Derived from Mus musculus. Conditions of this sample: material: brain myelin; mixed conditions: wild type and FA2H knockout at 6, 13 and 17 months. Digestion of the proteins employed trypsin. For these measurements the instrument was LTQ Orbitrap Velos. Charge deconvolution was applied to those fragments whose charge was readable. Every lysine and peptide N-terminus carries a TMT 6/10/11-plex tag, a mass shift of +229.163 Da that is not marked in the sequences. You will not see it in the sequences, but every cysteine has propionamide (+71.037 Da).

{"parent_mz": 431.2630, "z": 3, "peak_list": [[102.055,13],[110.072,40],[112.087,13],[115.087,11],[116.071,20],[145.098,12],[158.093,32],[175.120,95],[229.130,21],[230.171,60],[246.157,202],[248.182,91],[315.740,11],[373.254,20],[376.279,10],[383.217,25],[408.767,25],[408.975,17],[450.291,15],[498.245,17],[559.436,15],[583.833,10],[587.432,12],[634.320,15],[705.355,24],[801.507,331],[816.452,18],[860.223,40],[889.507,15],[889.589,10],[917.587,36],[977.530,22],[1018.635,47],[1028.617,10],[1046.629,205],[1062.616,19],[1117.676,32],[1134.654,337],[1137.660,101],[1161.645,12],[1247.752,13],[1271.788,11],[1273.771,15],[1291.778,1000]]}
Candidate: KASATEAR
Assignment confidence: 99%
Could also be: none
Modified residues: only the fixed ones
Calculated monoisotopic mass: 1290.7661 Da
Precursor error: +0.8 ppm
Backbone bonds with an ion: 6 of 7
From protein: Huntingtin-interacting protein 1-related protein (Hip1r, Q9JKY5)
Residues: 439-446
Protein's organism: Mus musculus
Neutral mass: 1290.767 Da
Order taken from the database: A4-T5
Ions assigned:
1291.778	precursor
1046.629	b6
246.157	y2
175.120	y1
230.171	intact tag
1018.635	a6
917.587	b5
158.093	y1-NH3
1117.676	b7
705.355	y7
229.130	y2-NH3
373.254	b3++
559.436	a1
450.291	b5-H2O++
634.320	y6
102.055	imm(E)
112.087	imm(R-NH3)
587.432	b1
889.589	a5
1028.617	b6-H2O